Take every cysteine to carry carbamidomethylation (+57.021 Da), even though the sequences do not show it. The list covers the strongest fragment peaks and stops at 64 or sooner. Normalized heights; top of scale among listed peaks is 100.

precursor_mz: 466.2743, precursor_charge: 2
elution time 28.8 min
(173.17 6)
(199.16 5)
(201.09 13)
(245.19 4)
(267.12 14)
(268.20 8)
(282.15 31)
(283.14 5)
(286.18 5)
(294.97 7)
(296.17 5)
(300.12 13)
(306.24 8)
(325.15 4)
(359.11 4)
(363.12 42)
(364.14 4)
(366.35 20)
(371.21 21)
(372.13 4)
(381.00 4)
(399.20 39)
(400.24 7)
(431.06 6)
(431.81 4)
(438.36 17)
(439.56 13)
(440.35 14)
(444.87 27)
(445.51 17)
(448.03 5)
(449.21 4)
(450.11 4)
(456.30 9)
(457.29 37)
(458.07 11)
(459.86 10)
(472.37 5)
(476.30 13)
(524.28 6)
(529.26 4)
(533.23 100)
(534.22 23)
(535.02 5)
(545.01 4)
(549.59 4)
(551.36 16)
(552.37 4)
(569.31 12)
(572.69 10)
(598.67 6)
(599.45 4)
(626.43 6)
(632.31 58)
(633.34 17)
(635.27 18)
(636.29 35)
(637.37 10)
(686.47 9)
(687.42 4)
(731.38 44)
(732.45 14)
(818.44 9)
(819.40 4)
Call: LSVVGIGMR (near certain, 99%)
Elemental formula: C40H74N12O11S
Theoretical neutral mass: 930.5321 Da
Error: +2.1 ppm
Bonds covered: 7 of 8
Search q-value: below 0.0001
Measured neutral mass: 930.534 Da
Residues whose order the peaks leave open: M8-R9
Peak assignments:
y2 306.24
y3 363.12
y4 476.30
y5 533.23
y5²⁺ 267.12
y6 632.31
y7 731.38
y7²⁺ 366.35
y8 818.44
b2 201.09
b3 300.12
b4 399.20
b5 456.30
b6 569.31
b7 626.43
b3-H2O 282.15
b6-H2O 551.36
a2 173.17
a4 371.21
precursor-H2O²⁺ 457.29
y3 13C 364.14
b4 13C 400.24
y5 13C 534.22
b6-H2O 13C 552.37
y6 13C 633.34
y7 13C 732.45
y8 13C 819.40

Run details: organism=Eubacterium limosum. Sample details: strain: ATCC 8486; genome: CP019962.1; material: cells; treatment: gamma-butyrobetaine as growth substrate; dose: 50 mM; medium: defined anaerobic low salt medium. Digestion was done with trypsin. Instrument for these spectra: Orbitrap Fusion. Fragment masses are of low resolution, good to about 0.5 m/z.